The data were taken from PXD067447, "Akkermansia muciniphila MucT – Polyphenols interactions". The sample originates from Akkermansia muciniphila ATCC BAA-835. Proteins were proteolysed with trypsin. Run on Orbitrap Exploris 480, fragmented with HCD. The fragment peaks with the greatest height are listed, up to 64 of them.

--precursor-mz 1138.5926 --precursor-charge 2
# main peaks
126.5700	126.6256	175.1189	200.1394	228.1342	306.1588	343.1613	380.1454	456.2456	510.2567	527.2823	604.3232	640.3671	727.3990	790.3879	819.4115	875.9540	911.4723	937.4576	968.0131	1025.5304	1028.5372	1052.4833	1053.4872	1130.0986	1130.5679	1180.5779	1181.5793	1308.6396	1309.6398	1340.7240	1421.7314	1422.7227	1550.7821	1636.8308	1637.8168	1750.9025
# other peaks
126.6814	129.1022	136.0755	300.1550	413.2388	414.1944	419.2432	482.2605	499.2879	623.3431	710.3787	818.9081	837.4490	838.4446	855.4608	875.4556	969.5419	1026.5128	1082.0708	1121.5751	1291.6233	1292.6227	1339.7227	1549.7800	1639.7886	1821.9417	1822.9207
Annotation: y1 +R at 175.1189 | y2 +M at 306.1588 | y3 +I at 419.2432 | y5 +NA at 604.3232 | y7 +GE at 790.3879 | y8 +F at 937.4576 | y9 +D at 1052.4833 | y10 +K at 1180.5779 | y11 +Q at 1308.6396 | y12 +I at 1421.7314 | y13 +Q at 1549.7800 | y14++ +S at 818.9081 | y15++ +L at 875.4556 | b2 +NL at 228.1342 | b3 +D at 343.1613 | b4 +L at 456.2456 | b5 +A at 527.2823 | b6 +L at 640.3671 | b7 +S at 727.3990 | b8 +Q at 855.4608 | b12 at 1339.7227 | b5-NH3 at 510.2567 | b6-NH3 at 623.3431 | b7-NH3 at 710.3787 | b8-H2O at 837.4490 | a2 at 200.1394 | a5 at 499.2879 | internal DLA at 300.1550 | internal LDLA at 413.2388 | y9 isotope at 1053.4872 | y10 isotope at 1181.5793
Proposed peptide: NLDLALSQIQKDFGENAIMR - 0.99
Calculated mass: 2275.1631 Da | Matched intensity: 50% | Bonds covered: 16 of 19 | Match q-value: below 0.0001 | Species: Akkermansia muciniphila | Precursor neutral mass: 2275.171 Da | Order not fixed by the main ion series: N1-L2, G14-E15, N16-A17